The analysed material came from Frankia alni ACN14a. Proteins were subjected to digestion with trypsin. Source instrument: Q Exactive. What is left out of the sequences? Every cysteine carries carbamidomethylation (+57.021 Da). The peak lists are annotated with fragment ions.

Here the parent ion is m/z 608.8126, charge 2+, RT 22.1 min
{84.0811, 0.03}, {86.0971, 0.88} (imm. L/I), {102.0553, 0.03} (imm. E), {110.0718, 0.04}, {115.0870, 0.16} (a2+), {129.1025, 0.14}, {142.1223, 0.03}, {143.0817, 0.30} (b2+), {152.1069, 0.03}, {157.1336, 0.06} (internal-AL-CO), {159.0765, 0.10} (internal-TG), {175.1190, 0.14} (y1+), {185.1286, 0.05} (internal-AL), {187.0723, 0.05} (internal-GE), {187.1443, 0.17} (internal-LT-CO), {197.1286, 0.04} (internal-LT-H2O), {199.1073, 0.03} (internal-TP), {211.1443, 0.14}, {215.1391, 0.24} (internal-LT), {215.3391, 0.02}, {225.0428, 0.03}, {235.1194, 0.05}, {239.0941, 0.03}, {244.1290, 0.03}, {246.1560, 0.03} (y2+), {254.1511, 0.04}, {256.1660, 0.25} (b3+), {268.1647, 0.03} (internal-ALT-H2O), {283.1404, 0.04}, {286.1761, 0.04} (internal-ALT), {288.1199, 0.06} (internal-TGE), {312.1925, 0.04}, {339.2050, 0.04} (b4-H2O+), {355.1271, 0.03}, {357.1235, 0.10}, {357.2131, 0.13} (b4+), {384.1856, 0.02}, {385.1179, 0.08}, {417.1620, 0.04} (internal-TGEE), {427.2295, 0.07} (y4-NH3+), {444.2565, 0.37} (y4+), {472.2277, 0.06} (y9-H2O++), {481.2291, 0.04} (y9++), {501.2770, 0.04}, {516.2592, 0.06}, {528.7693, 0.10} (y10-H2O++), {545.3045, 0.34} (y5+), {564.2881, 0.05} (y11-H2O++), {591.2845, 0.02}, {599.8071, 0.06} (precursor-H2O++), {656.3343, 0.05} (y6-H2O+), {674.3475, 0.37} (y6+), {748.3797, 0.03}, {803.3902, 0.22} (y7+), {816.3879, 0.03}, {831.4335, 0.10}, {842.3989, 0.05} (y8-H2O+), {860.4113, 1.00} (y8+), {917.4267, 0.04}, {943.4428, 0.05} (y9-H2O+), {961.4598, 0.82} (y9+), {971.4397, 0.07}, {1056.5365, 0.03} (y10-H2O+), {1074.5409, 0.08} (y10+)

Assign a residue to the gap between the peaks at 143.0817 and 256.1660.
Here the gap is 113.0843, a match for leucine or isoleucine (L/I) with its residue mass of 113.0841.

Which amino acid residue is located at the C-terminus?
R = arginine.

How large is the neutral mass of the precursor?
1215.611 Da, found by subtracting 1.00728 from the m/z and multiplying the difference by 2.

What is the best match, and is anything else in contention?
AALTGEETPTAR
Confidence in the match: confident
Competing matches: none in contention

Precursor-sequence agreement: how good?
Calc. m/z 608.8120, error +0.9 ppm.

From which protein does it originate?
Magnesium chelatase (FRAAL6214, Q0RCI7), residues 319 to 330.